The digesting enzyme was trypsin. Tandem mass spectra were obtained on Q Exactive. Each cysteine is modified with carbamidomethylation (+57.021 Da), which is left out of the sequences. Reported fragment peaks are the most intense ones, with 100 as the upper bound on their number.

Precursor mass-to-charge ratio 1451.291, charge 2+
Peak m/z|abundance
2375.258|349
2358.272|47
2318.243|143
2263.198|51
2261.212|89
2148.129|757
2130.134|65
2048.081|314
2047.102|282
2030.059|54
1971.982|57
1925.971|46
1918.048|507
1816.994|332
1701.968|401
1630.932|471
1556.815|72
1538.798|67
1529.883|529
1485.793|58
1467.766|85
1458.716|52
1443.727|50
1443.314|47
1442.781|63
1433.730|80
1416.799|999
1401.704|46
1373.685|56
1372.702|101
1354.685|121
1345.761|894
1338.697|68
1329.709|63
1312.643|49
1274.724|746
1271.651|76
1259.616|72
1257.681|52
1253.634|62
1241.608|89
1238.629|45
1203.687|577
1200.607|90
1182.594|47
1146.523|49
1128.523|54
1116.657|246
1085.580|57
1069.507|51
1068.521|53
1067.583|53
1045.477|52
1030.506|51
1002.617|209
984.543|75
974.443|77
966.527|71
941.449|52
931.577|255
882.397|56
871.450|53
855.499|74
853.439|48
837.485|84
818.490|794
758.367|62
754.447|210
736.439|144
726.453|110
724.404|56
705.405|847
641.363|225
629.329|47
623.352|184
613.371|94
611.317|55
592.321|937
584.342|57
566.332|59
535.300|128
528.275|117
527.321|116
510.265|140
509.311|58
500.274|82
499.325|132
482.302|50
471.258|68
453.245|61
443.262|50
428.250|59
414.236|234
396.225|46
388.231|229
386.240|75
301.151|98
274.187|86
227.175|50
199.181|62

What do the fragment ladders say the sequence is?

Precursor: m/z 1451.291; charge: 2+; neutral mass: 2900.567 Da.

y series, read from the C-terminus, beginning at water plus a proton (19.018):
y2 274.187: +255.169 = a gap that could be R + V
y3 388.231: +114.044 = N
y4 535.300: +147.069 = F
y5 592.321: +57.021 = G
y6 705.405: +113.084 = L/I
y7 818.490: +113.085 = L/I
y8 931.577: +113.087 = L/I
y9 1002.617: +71.040 = A
y10 1116.657: +114.040 = N
y11 1203.687: +87.030 = S
y12 1274.724: +71.037 = A
y13 1345.761: +71.037 = A
y14 1416.799: +71.038 = A
y15 1529.883: +113.084 = L/I
y16 1630.932: +101.049 = T
y17 1701.968: +71.036 = A
y18 1816.994: +115.026 = D
y19 1918.048: +101.054 = T
y20 2047.102: +129.054 = E
y(n) 2318.243: +271.141 = a gap that could be D + R
y(n) 2375.258: +57.015 = G
Difference between MH+ and the last y ion: 526.32 = unidentified residues

b-ion ladder, read starting at the N-terminus, from a single proton (1.007):
b2 227.175: +226.168 = tentatively L/I + L/I
b(n) 428.250: +201.075 = a gap that could be N + S
b(n) 527.321: +99.071 = V
b(n) 584.342: +57.021 = G
b(n) 641.363: +57.021 = G
b(n) 754.447: +113.084 = L/I
b(n) 855.499: +101.052 = T
b(n) 984.543: +129.044 = E
b(n) 1085.580: +101.037 = T
b(n) 1200.607: +115.027 = D
b(n) 1271.651: +71.044 = A
b(n) 1372.702: +101.051 = T
b(n) 1485.793: +113.091 = L/I
b(n) 1556.815: +71.022 = A

Reading, N- to C-terminus: [226.168 Da][201.075 Da]VGGLTETDATLAAASNALLLGFN[255.169 Da] (unresolved stretches are given as masses). I and L are not distinguished.

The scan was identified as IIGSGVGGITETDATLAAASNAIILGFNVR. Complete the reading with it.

Gap 226.168 -> II (226.168)
Gap 201.075 -> GSG (201.075)
Gap 255.169 -> VR (255.170)
Whole peptide: calculated 2900.561 Da, measured 2900.567.

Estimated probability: 99%
Annotated peaks: 1416.80 is y14+, 592.32 is y5+, 1345.76 is y13+, 705.41 is y6+, 818.49 is y7+, 2148.13 is y21+, 1274.72 is y12+, 1203.69 is y11+, 1529.88 is y15+, 1918.05 is y19+, 1630.93 is y16+, 1701.97 is y17+, 2375.26 is y24+, 1816.99 is y18+, 2048.08 is y20+ isotope, 2047.10 is y20+, 931.58 is y8+, 1116.66 is y10+, 388.23 is y3+, 641.36 is b8+, 754.45 is b9+, 1002.62 is y9+, 623.35 is b8-H2O+, 736.44 is b9-H2O+, 2318.24 is y23+, 499.33 is a6+, 535.30 is y4+, 1354.69 is b15-H2O+, 527.32 is b6+, 726.45 is a9+, 1372.70 is b15+, 301.15 is internal-GSGV, 613.37 is a8+, 1200.61 is b13+, 2261.21 is y22+, 274.19 is y2+, 1467.77 is b16-H2O+, 837.49 is b10-H2O+, 1271.65 is b14+, 984.54 is b11+, 855.50 is b10+, 1556.82 is b17+, 966.53 is b11-H2O+, 1538.80 is b17-H2O+, 2130.13 is y21-H2O+, 1442.78 is precursor-NH3++, 1253.63 is b14-H2O+, 199.18 is a2+, 566.33 is b7-H2O+, 428.25 is b5+, 509.31 is b6-H2O+, 1485.79 is b16+, 584.34 is b7+, 1085.58 is b12+, 1373.69 is b15+ isotope, 2030.06 is y20-NH3+, 1067.58 is b12-H2O+, 227.18 is b2+, 1182.59 is b13-H2O+